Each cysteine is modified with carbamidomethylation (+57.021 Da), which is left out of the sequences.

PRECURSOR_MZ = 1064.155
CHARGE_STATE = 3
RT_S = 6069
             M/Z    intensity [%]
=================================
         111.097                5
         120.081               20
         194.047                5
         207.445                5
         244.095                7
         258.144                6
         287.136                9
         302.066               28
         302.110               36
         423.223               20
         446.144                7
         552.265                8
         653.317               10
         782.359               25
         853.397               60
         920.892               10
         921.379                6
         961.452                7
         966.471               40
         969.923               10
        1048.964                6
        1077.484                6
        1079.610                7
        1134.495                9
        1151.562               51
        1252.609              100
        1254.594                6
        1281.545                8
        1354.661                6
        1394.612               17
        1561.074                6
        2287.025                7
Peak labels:
* 120.081 = immonium F
* 244.095 = internal GEG
* 258.144 = y2-H2O
* 287.136 = internal TGQ
* 423.223 = y3
* 552.265 = y4
* 653.317 = y5
* 782.359 = y6
* 853.397 = y7
* 966.471 = y8
* 969.923 = b18++
* 1048.964 = b20++
* 1134.495 = b11
* 1151.562 = y10
* 1252.609 = y11
* 1281.545 = b12
* 1394.612 = b13
Top candidate: FGEGSVSEHGFFIDTDNVTGQIAETEFEK (confidence 0.90)
Theoretical neutral mass: 3189.4415 Da
Bond coverage: 12 of 28
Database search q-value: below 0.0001
Taxon: Liquorilactobacillus hordei

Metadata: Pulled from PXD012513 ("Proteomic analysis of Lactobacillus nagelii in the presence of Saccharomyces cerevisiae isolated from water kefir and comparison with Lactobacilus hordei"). Sample details: organism: Liquorilactobacillus hordei; strain: TMW 1.1822; material: whole culture cells; treatment: none (single culture); time: 10 hour; medium: water kefir medium. Digest: trypsin. Spectra were acquired by HCD fragmentation; the instrument was Q Exactive HF.